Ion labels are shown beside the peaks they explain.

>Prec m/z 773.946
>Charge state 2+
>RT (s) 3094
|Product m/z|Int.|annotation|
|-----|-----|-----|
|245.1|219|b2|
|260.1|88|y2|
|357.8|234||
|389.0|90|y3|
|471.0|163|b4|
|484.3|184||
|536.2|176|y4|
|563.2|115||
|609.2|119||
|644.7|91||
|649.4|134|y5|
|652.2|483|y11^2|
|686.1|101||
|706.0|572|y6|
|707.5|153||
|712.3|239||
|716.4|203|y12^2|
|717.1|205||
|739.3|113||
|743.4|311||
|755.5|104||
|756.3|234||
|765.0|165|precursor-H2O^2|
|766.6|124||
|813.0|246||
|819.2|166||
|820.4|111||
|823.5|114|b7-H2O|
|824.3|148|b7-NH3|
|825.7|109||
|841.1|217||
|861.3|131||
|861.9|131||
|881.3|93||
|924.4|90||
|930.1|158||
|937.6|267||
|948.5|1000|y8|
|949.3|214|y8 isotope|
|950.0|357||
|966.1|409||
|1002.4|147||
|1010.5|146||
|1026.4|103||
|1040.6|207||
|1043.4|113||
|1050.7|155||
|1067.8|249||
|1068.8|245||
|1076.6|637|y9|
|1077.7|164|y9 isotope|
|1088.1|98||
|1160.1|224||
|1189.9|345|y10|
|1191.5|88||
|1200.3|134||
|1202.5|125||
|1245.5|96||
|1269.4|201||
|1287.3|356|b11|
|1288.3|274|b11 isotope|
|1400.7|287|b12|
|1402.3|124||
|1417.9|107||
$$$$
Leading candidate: DELLKELGIFELK (prob. 99%)
Modifications: none; Formula: C72H119N15O22; Calculated mass: 1545.8654 Da; Share of listed intensity explained: 44%; Source protein: Putative hemin import ATP-binding protein HrtA (C8U37_1077, A0A2T5ILH9); Protein's organism: Trichococcus patagoniensis; Measured neutral mass: 1545.877 Da

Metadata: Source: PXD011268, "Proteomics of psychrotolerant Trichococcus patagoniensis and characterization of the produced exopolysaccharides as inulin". The sample originates from Trichococcus patagoniensis. Recorded for this sample: strain: DSM 18806T; material: cells; treatment: growth at 0 °C; extract: French press lysate, in-gel tryptic digest; fraction: gel slice d. Proteolytic enzyme: trypsin. Acquisition details: instrument LTQ Orbitrap, fragmentation CID. The fragment scans are low resolution (about ±0.5 m/z).